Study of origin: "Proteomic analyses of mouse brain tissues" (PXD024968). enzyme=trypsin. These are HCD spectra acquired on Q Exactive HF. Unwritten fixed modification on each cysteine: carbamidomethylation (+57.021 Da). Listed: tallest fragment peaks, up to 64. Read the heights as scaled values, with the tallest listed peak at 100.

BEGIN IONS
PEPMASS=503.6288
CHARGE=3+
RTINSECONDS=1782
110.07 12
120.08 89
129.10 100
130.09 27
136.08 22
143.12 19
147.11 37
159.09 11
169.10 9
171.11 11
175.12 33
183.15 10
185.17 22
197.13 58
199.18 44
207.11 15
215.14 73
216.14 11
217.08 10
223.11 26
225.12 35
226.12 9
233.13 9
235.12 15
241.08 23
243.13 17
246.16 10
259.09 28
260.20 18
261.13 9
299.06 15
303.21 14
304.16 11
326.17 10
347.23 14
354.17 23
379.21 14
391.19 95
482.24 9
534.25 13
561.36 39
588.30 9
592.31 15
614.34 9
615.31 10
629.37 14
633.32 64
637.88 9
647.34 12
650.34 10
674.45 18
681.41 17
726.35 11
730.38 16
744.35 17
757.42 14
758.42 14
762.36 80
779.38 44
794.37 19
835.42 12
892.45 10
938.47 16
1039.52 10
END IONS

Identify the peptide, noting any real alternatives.
FSKTENKITLSIK
Confidence: secure, 99%

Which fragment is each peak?
147.11: y1
260.20: y2
347.23: y3
561.36: y5
674.45: y6
637.88: y11^2
681.41: y12^2
354.17: b6^2
835.42: b7
129.10: y1-H2O
130.09: y1-NH3
629.37: y11-NH3^2
207.11: a2
120.08: immonium F

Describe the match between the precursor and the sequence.
From the calculated m/z, 503.6276, an error of +2.4 ppm follows.

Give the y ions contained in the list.
y1, y2, y3, y5, y6, y11 and y12.